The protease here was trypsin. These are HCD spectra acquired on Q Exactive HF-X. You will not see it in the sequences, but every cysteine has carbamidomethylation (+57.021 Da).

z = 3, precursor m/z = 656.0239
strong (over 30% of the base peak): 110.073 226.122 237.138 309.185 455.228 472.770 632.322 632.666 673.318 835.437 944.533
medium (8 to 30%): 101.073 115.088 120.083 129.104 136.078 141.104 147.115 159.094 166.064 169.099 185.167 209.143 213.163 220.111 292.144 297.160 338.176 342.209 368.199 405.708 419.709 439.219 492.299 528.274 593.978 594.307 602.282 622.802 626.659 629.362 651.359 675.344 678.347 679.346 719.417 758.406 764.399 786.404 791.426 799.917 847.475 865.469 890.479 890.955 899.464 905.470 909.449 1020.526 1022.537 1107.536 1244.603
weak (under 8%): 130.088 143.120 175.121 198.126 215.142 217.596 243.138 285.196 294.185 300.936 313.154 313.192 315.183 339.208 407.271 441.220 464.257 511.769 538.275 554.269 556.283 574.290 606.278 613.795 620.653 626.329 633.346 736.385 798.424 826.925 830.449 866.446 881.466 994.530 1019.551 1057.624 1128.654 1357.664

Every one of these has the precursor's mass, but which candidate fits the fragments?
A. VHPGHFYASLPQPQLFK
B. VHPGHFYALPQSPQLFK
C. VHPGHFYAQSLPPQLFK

Option B.

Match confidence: very high, 99%
Marked peaks: y1 at 147.115, y2 at 294.185, y3 at 407.271, y6 at 719.417, y7 at 847.475, y8 at 944.533, y8(2+) at 472.770, y9 at 1057.624, y10 at 1128.654, y15(2+) at 865.469, b2 at 237.138, b5 at 528.274, b6 at 675.344, b6(2+) at 338.176, b7(2+) at 419.709, b8 at 909.449, b8(2+) at 455.228, b9 at 1022.537, b9(2+) at 511.769, y1-H2O at 129.104, y1-NH3 at 130.088, y7-NH3 at 830.449, y8-NH3(2+) at 464.257, a2 at 209.143, HPG internal at 292.144, PQS internal at 313.154, LPQ internal at 339.208, PGHFY internal at 602.282, PQSPQL internal at 651.359, PGHFYA internal at 673.318, Q immonium at 101.073, H immonium at 110.073, F immonium at 120.083, Y immonium at 136.078